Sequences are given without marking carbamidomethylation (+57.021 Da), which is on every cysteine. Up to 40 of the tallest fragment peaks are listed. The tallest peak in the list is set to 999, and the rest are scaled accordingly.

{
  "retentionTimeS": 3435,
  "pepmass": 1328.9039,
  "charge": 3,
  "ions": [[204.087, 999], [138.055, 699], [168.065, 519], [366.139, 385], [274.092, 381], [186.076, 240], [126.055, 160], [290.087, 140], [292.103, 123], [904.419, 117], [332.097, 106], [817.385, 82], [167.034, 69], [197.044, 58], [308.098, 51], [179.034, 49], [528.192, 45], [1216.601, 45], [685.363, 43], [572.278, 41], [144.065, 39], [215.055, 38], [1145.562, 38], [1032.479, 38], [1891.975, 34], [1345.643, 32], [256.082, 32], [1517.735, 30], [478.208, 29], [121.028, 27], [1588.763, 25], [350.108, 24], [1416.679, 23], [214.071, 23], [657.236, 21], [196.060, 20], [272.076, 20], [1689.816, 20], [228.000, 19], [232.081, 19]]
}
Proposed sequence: unassigned
Measured neutral mass: 3983.690 Da

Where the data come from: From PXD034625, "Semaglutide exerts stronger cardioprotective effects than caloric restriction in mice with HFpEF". Taxon: Mus musculus. The sample: material: blood plasma. Proteins were proteolysed with trypsin. Precursor fragmentation: HCD.